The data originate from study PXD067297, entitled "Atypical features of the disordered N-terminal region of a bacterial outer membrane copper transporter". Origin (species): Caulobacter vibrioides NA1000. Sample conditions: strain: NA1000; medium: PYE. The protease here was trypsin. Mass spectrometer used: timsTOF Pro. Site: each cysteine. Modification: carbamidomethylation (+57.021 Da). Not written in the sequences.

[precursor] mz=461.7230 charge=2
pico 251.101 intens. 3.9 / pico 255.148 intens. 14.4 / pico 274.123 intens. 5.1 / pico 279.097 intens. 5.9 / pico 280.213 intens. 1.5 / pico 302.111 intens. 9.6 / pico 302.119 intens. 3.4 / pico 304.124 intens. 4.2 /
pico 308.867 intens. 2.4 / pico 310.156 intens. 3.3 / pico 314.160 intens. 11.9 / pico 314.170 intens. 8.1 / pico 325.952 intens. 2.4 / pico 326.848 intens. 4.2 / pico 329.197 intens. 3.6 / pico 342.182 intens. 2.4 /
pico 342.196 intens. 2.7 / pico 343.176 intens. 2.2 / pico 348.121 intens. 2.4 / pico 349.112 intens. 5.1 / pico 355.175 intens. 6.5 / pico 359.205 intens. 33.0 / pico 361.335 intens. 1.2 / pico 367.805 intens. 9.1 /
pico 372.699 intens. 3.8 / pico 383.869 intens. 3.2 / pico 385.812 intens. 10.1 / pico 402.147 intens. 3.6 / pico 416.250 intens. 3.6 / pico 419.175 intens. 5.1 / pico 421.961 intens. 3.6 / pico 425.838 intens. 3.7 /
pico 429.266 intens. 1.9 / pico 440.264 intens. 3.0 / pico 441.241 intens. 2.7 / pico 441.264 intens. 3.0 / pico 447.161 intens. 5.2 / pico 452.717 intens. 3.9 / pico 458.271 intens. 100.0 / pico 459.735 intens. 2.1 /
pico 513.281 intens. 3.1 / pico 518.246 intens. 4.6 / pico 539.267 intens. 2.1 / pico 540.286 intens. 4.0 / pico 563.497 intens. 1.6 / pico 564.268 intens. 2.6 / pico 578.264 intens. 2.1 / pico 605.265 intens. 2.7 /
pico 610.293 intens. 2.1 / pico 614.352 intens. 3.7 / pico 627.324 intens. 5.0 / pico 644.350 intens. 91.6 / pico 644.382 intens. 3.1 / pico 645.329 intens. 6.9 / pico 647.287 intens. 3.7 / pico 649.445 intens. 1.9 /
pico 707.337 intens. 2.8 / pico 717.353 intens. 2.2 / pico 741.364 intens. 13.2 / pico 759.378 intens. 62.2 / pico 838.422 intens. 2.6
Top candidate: YDWVSPR
Probability: 98%
Modifications: none | Chemical formula: C43H59N11O12 | Theoretical neutral mass: 921.4345 Da | Intensity explained: 69% | Bond coverage: 4 of 6 | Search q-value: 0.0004 | Species: Caulobacter vibrioides | Observed mass: 921.431 Da | Termini: one end was not made by the enzyme
Peak identities:
  251.101 a2
  255.148 y2-NH3
  279.097 b2
  302.111 internal-DW
  314.170 y5-NH3 2+
  342.182 y3-NH3
  359.205 y3
  440.264 y4-H2O
  441.241 y4-NH3
  447.161 b3-H2O
  452.717 precursor-H2O 2+
  458.271 y4
  627.324 y5-NH3
  644.350 y5
  741.364 y6-H2O
  759.378 y6